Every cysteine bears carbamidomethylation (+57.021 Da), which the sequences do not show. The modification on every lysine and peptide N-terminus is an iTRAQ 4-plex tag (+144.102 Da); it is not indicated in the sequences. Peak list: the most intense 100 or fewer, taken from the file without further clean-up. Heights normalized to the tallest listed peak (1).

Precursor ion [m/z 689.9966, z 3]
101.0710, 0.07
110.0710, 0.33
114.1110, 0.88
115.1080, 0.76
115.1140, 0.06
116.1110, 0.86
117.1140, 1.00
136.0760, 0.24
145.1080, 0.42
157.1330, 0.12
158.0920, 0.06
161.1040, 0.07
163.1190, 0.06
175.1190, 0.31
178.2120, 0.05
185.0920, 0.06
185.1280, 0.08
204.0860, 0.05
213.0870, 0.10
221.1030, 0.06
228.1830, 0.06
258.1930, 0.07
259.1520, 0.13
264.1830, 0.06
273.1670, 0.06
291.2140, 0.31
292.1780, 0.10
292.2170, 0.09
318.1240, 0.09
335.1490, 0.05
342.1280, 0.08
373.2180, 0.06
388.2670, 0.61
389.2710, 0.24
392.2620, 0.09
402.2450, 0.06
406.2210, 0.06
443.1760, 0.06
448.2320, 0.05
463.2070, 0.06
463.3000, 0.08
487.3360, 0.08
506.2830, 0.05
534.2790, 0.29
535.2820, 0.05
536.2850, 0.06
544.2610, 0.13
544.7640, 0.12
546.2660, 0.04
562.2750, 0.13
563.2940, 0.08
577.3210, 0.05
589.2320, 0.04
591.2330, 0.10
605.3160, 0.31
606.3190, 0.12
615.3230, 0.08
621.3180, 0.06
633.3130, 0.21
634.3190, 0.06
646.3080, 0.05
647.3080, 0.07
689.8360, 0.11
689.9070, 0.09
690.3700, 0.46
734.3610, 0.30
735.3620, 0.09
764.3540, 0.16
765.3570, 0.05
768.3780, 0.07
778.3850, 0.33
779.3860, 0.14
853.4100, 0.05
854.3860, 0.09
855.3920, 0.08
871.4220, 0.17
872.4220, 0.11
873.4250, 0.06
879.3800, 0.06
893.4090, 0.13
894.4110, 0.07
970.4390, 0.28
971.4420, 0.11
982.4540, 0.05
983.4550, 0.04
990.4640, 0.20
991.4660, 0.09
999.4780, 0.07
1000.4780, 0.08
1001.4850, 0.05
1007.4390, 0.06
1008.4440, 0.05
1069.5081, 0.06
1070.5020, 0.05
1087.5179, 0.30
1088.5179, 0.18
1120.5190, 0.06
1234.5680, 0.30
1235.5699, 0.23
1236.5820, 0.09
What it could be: {"FGGQAYSDVQHTAVQCR": "99%"}
Elemental formula: C85[13C]3H134N27[15N]O28S
Monoisotopic mass: 2066.9714 Da
Mass error: -1.7 ppm
Matched intensity: 56%
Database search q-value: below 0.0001
Protein match: TM2 domain-containing protein 2 (Tm2d2, Q8R0I4)
Residues: 105-121
Precursor neutral mass: 2066.968 Da
Residues the ladder does not order: S7-D8
Assigned peaks:
175.1190 y1
335.1490 y2
463.2070 y3
562.2750 y4
633.3130 y5
734.3610 y6
871.4220 y7
999.4780 y8
292.1780 b1
406.2210 b3
534.2790 b4
605.3160 b5
768.3780 b6
970.4390 b8
1069.5081 b9
158.0920 y1-NH3
318.1240 y2-NH3
853.4100 y7-H2O
854.3860 y7-NH3
982.4540 y8-NH3
264.1830 a1
506.2830 a4
577.3210 a5
101.0710 Imm-Q
110.0710 Imm-H
136.0760 Imm-Y
145.1080 intact tag
114.1110 tag reporter
115.1080 tag reporter
115.1140 tag reporter
116.1110 tag reporter
117.1140 tag reporter
535.2820 b4 iso1
606.3190 b5 iso1
634.3190 y5 iso1
735.3620 y6 iso1
855.3920 y7-NH3 iso1
872.4220 y7 iso1
873.4250 y7 iso2
971.4420 b8 iso1
983.4550 y8-NH3 iso1
1000.4780 y8 iso1
1001.4850 y8 iso2
1070.5020 b9 iso1

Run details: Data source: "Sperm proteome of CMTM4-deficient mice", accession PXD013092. Sample source (organism): Mus musculus. Conditions of this sample: material: sperm; itraq mix: Cmtm4 knockout and wild type. The digestion used trypsin. Acquisition instrument: Q Exactive.